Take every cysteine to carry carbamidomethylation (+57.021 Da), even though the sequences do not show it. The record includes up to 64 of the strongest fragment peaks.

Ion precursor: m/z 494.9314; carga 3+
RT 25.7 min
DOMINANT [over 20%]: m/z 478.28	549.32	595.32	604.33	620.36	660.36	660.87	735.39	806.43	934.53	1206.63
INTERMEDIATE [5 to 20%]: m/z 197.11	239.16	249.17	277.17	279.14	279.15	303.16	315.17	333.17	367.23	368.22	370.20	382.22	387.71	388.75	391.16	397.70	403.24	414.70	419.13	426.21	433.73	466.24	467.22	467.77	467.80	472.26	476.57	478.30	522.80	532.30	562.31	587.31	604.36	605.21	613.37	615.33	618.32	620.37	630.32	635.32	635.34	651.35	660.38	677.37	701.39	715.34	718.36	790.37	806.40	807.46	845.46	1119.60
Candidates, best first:
* YLSGQKADAAGFVR [99%]
Theoretical neutral mass: 1481.7627 Da
Intensity explained: 59%
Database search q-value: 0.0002
Residues whose order the peaks leave open: G4-Q5, G11-R14
Peak annotations:
478.28 y4
549.32 y5
620.36 y6
735.39 y7
806.43 y8
934.53 y9
467.77 y9^2+
1119.60 y11
1206.63 y12
660.36 y13^2+
677.37 b6
532.30 y5-17
718.36 y7-17
522.80 y10-18^2+
595.32 y12-17^2+
651.35 y13-18^2+
249.17 a2
660.87 y13^2+ 13C

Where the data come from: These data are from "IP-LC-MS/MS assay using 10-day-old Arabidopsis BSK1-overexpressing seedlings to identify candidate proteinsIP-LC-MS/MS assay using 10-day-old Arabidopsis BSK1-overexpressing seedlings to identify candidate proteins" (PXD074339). Organism(s): Arabidopsis thaliana. Seedling proteins extracted in sucrose/Tris buffer, anti-GFP magnetic bead immunoprecipitation, DTT reduction, iodoacetamide alkylation, trypsin digestion; Easy-nLC 1200 coupled to timsTOF Pro LC-MS/MS. Cleaved with trypsin. MS/MS on timsTOF Pro, fragmentation by CID.